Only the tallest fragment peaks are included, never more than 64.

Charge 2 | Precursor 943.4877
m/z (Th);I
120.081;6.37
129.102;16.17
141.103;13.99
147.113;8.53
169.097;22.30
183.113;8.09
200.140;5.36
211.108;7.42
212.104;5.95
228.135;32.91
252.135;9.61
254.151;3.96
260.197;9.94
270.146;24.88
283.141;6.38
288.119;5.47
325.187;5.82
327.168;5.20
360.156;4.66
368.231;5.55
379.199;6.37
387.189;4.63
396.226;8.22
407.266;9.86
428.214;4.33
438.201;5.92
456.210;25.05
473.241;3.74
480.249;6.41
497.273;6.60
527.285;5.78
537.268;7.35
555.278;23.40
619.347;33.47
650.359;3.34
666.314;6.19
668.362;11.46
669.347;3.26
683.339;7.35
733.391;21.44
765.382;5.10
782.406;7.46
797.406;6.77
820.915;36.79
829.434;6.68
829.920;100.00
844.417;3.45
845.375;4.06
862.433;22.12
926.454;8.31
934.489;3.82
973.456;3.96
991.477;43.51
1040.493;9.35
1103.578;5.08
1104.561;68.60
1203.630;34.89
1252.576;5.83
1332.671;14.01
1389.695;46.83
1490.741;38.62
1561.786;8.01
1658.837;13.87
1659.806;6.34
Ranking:
- LNPATGEVLEENPDFLK [0.98]
Modified residues: none; Formula: C84H132N20O29; Theoretical neutral mass: 1884.9469 Da; Bond coverage: 14 of 16; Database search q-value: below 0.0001; Organism: Methanococcus maripaludis; Residues the ladder does not order: L1-N2, P13-D14
Fragment assignments: 120.08 imm(F), 129.10 y1-H2O, 141.10 int(PA-CO), 147.11 y1, 169.10 int(PA), 200.14 a2, 211.11 b2-NH3, 212.10 int(NP), 228.14 b2, 252.14 int(PAT-H2O), 260.20 y2, 270.15 int(PAT), 283.14 int(NPA), 288.12 int(TGE), 325.19 b3, 327.17 int(PATG), 360.16 int(PDF), 368.23 a4, 379.20 b4-NH3, 387.19 int(TGEV), 396.23 b4, 407.27 y3, 456.21 int(PATGE), 473.24 int(PDFL), 480.25 b5-NH3, 497.27 b5, 537.27 b6-NH3, 555.28 int(PATGEV), 619.35 y5, 666.31 b7-NH3, 683.34 b7, 733.39 y6, 765.38 b8-NH3, 782.41 b8, 820.92 y15-H2O++, 829.92 y15++, 844.42 y7-H2O, 862.43 y7, 991.48 y8, 1104.56 y9, 1203.63 y10, 1332.67 y11, 1389.70 y12, 1490.74 y13, 1561.79 y14, 1658.84 y15

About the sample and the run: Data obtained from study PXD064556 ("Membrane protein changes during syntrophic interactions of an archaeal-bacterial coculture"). The study's record names Nitratidesulfovibrio vulgaris str. Hildenborough and Methanococcus maripaludis S2. Experimental condition: treatment: monoculture; material: whole cells; medium: CCMA medium, anaerobic, 37 °C; time: stationary phase. Digestion of the proteins employed trypsin. Instrument used: Orbitrap Exploris 480. Fragmentation used: HCD.